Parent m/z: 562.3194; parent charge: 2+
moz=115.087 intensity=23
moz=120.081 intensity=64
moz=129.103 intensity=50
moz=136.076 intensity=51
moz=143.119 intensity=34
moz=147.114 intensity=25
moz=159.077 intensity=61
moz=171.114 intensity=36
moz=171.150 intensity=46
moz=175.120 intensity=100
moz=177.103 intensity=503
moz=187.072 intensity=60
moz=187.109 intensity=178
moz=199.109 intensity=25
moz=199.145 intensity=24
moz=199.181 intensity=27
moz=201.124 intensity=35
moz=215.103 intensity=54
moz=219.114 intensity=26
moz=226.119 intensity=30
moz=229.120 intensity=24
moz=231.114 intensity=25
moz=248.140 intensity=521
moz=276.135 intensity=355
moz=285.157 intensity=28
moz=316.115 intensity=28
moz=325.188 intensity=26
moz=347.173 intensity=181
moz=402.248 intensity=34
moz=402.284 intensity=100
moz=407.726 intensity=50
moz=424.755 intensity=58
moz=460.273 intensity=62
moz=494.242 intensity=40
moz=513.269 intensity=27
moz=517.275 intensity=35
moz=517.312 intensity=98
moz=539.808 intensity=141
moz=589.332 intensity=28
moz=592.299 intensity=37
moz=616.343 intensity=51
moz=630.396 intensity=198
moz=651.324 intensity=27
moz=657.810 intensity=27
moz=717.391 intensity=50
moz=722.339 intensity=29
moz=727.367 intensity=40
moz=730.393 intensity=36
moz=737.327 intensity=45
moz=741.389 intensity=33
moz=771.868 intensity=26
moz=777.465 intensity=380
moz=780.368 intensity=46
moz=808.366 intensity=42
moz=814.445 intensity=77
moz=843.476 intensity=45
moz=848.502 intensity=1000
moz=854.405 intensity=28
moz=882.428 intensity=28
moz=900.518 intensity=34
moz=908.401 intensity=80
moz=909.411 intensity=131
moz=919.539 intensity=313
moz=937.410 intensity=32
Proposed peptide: [+57.0215]-FAAFIDKVR
Confidence: 0.80
Other candidates: something unlisted (confidence 0.20)
Explained peaks: 120.081: F immonium, 175.120: y1, 177.103: a1, 201.124: int ID-CO, 219.114: int AF, 229.120: int ID, 248.140: a2, 276.135: b2, 347.173: b3, 402.284: y3, 424.755: y7²⁺, 460.273: y8²⁺, 494.242: b4, 517.312: y4, 630.396: y5, 777.465: y6, 848.502: y7, 919.539: y8

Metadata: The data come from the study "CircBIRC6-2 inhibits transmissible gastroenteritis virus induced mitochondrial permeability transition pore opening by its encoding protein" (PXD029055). Material from Sus scrofa domesticus was analysed. Experimental condition: strain: IPEC-J2; material: cells; genotype: overexpression of Flag-BIRC6-236aa; treatment: TGEV infection; dose: 1 MOI; time: 12 h after infection; extract: IgG control immunoprecipitate. Enzyme: trypsin. Run on Orbitrap Fusion Lumos, fragmented with HCD.